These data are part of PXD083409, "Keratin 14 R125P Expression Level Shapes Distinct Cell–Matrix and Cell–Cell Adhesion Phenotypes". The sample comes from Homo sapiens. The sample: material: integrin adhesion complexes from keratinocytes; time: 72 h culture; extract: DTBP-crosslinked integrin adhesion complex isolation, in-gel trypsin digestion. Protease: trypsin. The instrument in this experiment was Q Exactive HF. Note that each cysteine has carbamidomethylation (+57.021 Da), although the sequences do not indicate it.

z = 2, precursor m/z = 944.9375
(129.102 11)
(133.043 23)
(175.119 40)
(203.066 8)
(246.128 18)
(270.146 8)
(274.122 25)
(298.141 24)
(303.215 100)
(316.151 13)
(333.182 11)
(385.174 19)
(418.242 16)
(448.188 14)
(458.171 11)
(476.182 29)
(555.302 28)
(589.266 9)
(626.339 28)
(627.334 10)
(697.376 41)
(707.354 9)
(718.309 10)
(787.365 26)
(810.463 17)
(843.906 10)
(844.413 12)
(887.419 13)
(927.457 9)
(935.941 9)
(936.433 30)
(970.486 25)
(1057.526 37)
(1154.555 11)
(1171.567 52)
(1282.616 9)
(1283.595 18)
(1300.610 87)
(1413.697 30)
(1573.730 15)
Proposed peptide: N[Deamidated]SLCIENSCIAAHDKR
Confidence in the match: 99%
Mass error: +2.0 ppm | Protein: Transforming growth factor-beta-induced protein ig-h3 (TGFBI, Q15582) | Position in protein: 470-485 | Neutral mass: 1887.860 Da
Fragment assignments: 175.119 y1 | 303.215 y2 | 418.242 y3 | 555.302 y4 | 626.339 y5 | 697.376 y6 | 810.463 y7 | 970.486 y8 | 1057.526 y9 | 1171.567 y10 | 1300.610 y11 | 1413.697 y12 | 707.354 y12^2 | 1573.730 y13 | 787.365 y13^2 | 843.906 y14^2 | 887.419 y15^2 | 203.066 b2 | 316.151 b3 | 476.182 b4 | 589.266 b5 | 718.309 b6 | 1283.595 y11-NH3 | 298.141 b3-H2O | 458.171 b4-H2O | 448.188 a4 | 935.941 prec-H2O^2 | 936.433 prec-NH3^2 | 246.128 int. LC-CO | 274.122 int. LC | 133.043 C(cam) immonium | 844.413 y14^2 M+1